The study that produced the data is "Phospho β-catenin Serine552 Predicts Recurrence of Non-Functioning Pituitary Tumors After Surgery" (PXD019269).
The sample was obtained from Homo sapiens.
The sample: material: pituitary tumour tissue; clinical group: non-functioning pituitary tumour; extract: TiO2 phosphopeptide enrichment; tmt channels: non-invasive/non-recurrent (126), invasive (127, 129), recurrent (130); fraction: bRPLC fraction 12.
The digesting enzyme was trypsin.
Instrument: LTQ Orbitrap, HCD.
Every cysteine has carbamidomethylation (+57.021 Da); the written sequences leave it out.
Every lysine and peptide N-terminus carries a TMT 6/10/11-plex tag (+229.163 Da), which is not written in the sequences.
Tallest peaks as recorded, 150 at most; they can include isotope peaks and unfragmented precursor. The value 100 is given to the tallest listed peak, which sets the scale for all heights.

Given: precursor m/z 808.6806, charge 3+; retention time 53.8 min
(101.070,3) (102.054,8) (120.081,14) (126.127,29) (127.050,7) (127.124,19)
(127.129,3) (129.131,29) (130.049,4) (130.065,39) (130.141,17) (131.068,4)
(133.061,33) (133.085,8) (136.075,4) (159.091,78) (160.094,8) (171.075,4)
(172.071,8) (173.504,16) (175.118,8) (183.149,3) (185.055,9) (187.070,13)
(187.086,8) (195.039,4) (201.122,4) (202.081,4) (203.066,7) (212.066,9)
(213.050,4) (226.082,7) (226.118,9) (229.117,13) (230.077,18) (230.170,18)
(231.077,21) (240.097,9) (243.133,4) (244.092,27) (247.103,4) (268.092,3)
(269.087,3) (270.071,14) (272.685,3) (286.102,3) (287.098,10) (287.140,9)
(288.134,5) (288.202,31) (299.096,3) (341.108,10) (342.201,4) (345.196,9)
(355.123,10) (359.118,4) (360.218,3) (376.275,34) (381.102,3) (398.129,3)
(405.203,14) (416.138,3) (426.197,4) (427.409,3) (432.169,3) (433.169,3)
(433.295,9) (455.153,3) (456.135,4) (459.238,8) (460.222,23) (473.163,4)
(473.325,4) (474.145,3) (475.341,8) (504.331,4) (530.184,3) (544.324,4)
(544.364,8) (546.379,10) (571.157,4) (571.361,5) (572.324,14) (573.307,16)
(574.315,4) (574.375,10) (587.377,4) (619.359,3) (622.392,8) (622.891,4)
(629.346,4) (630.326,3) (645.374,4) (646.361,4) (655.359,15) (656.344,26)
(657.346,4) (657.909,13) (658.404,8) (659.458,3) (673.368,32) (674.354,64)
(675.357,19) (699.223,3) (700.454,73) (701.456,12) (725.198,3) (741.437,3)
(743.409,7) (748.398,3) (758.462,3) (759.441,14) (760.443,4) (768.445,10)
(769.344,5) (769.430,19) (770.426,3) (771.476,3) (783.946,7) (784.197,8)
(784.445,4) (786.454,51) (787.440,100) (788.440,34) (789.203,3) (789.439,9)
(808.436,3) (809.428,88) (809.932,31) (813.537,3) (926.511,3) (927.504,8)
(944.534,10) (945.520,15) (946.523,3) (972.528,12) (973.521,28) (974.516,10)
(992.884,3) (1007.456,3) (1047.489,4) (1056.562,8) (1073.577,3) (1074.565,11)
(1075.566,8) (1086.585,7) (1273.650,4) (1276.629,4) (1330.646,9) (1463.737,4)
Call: DN(deam)LTLWTSDQQDDDGGEGNN
ID confidence: very likely, 90%
Mods: deamidation on N2
Elemental formula: C95[13C]4H147N26[15N]O44
Cleavages seen: 10 of 19
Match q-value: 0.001
Observed mass: 2423.020 Da
Order not fixed by the main ion series: S8-D9, Q10-G18
Interpreted peaks:
101.07 imm(Q)
102.05 imm(E)
126.13 tag reporter
127.12 tag reporter
127.13 tag reporter
129.13 tag reporter
130.14 tag reporter
133.06 y1
159.09 imm(W)
160.09 imm(W) isotope
226.08 GGE-H2O internal
230.08 y2-NH3
230.17 whole tag
244.09 GGE internal
247.10 y2
287.10 y3-NH3
345.20 b1
359.12 QDD internal
416.14 y4-NH3
432.17 TSDQ internal
460.22 b2
473.16 y5-NH3
474.15 QDDD internal
530.18 y6-NH3
573.31 b3
574.32 b3 isotope
646.36 a4
656.34 b4-H2O
657.35 b4-H2O isotope
674.35 b4
675.36 b4 isotope
759.44 a5
760.44 a5 isotope
769.43 b5-H2O
787.44 b5
788.44 b5 isotope
789.44 b5 2nd isotope
945.52 a6
946.52 a6 isotope
973.52 b6
974.52 b6 isotope
1056.56 b7-H2O
1074.57 b7
1075.57 b7 isotope
1276.63 b9